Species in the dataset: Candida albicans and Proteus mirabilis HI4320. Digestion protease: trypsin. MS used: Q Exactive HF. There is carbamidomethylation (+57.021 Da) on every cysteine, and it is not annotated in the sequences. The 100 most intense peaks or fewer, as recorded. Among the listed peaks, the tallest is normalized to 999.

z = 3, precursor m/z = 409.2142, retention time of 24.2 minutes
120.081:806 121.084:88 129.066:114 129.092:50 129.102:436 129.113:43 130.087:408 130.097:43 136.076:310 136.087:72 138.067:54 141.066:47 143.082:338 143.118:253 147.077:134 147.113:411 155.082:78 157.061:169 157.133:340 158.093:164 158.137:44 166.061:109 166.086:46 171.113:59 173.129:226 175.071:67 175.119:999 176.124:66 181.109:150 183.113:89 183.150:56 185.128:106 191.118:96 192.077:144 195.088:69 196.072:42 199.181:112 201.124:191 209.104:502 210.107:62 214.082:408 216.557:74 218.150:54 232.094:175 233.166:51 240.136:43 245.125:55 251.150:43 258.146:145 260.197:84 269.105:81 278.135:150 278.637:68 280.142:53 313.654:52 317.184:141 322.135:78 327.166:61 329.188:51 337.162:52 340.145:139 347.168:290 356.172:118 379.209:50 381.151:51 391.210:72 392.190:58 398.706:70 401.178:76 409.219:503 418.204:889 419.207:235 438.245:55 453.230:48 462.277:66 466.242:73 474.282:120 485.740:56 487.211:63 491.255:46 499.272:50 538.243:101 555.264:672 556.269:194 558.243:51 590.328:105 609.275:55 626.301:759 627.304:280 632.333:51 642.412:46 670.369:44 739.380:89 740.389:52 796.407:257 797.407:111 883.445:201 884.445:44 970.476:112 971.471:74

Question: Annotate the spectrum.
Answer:
* 129.113 = immonium R
* 143.082 = b(2)
* 158.093 = y(1)-NH3
* 175.119 = y(1)
* 176.124 = y(1) M+1
* 214.082 = internal-SSG-H2O
* 232.094 = internal-SSG
* 240.136 = internal-SGL-H2O
* 258.146 = internal-SGL
* 278.135 = y(5) 2+
* 278.637 = y(5) 2+ M+1
* 280.142 = internal-AHA
* 313.654 = y(6) 2+
* 337.162 = internal-AHAG
* 347.168 = y(3)
* 379.209 = internal-GLAH
* 381.151 = internal-HAGD
* 398.706 = y(8) 2+
* 401.178 = y(4)-NH3
* 418.204 = y(4)
* 419.207 = y(4) M+1
* 485.740 = y(10) 2+
* 538.243 = y(5)-NH3
* 555.264 = y(5)
* 556.269 = y(5) M+1
* 609.275 = y(6)-NH3
* 626.301 = y(6)
* 627.304 = y(6) M+1
* 739.380 = y(7)
* 740.389 = y(7) M+1
* 796.407 = y(8)
* 797.407 = y(8) M+1
* 883.445 = y(9)
* 884.445 = y(9) M+1
* 970.476 = y(10)
* 971.471 = y(10) M+1

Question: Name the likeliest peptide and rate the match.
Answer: AALSSGLAHAGDR
Assignment confidence: 0.99
Also possible: none